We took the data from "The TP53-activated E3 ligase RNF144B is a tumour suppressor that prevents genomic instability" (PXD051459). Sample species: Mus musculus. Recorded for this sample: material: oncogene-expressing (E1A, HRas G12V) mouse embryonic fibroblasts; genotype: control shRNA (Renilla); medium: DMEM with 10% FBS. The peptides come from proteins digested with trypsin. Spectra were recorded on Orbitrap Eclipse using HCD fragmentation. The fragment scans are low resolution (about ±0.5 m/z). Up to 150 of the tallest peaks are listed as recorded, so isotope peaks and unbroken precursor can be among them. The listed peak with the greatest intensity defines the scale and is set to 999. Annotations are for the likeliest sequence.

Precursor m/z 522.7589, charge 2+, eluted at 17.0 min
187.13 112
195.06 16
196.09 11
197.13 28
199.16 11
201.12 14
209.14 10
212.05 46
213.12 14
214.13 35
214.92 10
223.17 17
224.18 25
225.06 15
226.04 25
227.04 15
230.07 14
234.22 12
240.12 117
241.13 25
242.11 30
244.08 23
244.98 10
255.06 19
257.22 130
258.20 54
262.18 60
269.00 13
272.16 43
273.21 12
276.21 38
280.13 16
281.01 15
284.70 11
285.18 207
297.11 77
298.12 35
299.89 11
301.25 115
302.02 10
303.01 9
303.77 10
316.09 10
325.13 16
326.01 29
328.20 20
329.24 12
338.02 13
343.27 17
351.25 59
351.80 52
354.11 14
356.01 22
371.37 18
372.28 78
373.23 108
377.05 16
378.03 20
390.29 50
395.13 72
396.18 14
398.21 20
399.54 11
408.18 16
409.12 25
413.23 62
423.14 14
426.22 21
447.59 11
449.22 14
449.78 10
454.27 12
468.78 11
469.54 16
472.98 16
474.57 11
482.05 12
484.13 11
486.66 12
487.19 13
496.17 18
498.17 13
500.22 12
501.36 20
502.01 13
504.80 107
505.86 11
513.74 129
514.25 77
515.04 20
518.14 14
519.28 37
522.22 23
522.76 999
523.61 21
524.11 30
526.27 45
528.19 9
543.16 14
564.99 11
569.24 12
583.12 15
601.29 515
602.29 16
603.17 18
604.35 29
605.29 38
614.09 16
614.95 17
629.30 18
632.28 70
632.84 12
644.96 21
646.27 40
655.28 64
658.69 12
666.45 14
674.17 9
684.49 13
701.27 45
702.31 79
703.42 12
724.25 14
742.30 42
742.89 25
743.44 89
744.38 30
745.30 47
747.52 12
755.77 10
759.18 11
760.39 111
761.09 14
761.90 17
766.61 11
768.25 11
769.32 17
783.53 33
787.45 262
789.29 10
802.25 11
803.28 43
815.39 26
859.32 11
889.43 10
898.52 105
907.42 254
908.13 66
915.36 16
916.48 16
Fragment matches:
262.18,y2 +DK
390.29,y3 +Q
519.28,y4 +E
632.28,y5 +L
760.39,y6 +Q
907.42,y7 +F
285.18,b2 +HF
413.23,b3 +Q
526.27,b4 +L
655.28,b5 +E
898.52,b7 +QD
373.23,y3-17
889.43,y7-18
395.13,b3-18
257.22,a2
513.74,precursor-18^2+
Best hit: HFQLEQDK [0.99]
Calculated monoisotopic mass: 1043.5036 Da
Mass error: -0.3 ppm
Intensity explained: 23%
Cleavages seen: 7 of 7
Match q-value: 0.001
Organism: Mus musculus
Observed mass: 1043.503 Da
Residues whose order the peaks leave open: none